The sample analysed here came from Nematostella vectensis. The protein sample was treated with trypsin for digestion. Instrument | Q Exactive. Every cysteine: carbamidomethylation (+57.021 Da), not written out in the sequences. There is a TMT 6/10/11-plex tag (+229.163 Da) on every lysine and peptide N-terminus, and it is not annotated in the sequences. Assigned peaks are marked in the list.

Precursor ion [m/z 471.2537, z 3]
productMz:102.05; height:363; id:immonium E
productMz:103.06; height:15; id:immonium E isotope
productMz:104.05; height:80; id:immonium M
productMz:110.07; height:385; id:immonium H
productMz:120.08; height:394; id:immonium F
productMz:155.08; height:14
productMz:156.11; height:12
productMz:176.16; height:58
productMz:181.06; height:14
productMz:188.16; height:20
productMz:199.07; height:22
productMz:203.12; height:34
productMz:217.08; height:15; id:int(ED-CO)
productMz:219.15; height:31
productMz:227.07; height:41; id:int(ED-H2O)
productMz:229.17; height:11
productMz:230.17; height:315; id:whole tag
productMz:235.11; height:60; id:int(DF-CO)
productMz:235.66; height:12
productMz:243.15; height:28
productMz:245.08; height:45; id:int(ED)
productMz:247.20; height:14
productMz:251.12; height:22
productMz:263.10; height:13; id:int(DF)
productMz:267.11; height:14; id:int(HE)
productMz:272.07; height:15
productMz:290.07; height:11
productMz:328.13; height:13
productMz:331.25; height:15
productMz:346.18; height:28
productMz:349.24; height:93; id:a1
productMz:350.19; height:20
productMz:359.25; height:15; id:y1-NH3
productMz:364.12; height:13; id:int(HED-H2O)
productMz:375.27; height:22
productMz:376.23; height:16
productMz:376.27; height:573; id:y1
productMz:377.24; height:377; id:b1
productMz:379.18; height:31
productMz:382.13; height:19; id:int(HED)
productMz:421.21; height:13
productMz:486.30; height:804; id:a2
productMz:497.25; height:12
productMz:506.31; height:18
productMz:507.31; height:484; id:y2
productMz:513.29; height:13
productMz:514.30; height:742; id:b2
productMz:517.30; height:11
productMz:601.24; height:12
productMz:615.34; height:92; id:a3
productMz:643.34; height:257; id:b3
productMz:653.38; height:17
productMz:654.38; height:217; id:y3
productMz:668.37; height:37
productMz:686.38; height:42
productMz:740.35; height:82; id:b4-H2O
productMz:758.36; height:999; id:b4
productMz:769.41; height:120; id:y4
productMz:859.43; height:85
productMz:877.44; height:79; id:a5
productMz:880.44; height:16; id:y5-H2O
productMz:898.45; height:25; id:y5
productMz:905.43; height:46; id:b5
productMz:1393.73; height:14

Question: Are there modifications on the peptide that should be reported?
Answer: No, there is none to report.

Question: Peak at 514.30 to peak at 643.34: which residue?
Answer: Delta = 129.04; match: glutamate (E) (residue mass 129.04).

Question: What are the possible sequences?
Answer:
1. FHEDFMK, high, 99%

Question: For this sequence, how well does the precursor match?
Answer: The calculated m/z equals 471.2530; accordingly, the error equals +1.5 ppm.

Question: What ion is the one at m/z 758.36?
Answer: Peak at m/z 758.36, assigned b4: the first 4 residues (FHED), charge 1+.

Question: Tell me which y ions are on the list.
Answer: y1, y2, y3, y4 and y5.